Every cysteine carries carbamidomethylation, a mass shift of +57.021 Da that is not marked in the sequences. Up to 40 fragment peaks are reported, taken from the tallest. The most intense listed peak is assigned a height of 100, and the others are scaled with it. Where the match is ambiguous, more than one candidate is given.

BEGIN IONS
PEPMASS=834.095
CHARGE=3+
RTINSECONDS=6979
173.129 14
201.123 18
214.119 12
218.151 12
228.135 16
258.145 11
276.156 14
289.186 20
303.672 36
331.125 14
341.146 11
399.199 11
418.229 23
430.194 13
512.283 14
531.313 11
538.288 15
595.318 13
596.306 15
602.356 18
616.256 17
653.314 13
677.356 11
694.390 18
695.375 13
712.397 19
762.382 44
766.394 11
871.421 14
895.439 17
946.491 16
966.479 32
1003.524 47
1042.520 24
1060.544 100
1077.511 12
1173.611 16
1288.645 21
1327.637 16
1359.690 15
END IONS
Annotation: 218.15 -> y2 +AK, 289.19 -> y3 +A, 418.23 -> y4 +E, 531.31 -> y5 +L, 602.36 -> y6 +A, 762.38 -> y7 +C, 946.49 -> y9 +LA, 1003.52 -> y10 +G, 1060.54 -> y11 +G, 1288.65 -> y13 +DL, 1359.69 -> y14 +A, 214.12 -> b2 +VN, 399.20 -> b4 +GQ, 512.28 -> b5 +L, 712.40 -> b7 +TV, 1042.52 -> b10 +SEN, 1327.64 -> b13 +VAD, 201.12 -> y2-NH3, 595.32 -> b6-H2O, 596.31 -> b6-NH3, 694.39 -> b7-H2O, 695.38 -> b7-NH3, 228.14 -> internal LGG, 331.13 -> internal SEN, 430.19 -> internal VSEN
Call: VNGQLTVSENVADLGGLACALEAAK
Certainty: 0.99
Chemical formula: C105H178N30O38S | Monoisotopic mass: 2499.2639 Da | Share of listed intensity explained: 69% | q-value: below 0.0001 | Precursor neutral mass: 2499.263 Da | Residues whose order the peaks leave open: V1-N2, G3-Q4, T6-V7, S8-N10, L17-A18, A24-K25

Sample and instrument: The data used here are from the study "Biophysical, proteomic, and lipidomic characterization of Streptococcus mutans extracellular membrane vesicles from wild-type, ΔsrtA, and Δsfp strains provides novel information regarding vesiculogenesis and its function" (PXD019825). Species sampled: Streptococcus mutans serotype C. Sample details: material: cytoplasmic membrane; medium: Terleckyj defined medium; genotype: wild type. Digestion of the proteins employed trypsin. The experiment used Q Exactive HF as its mass spectrometer.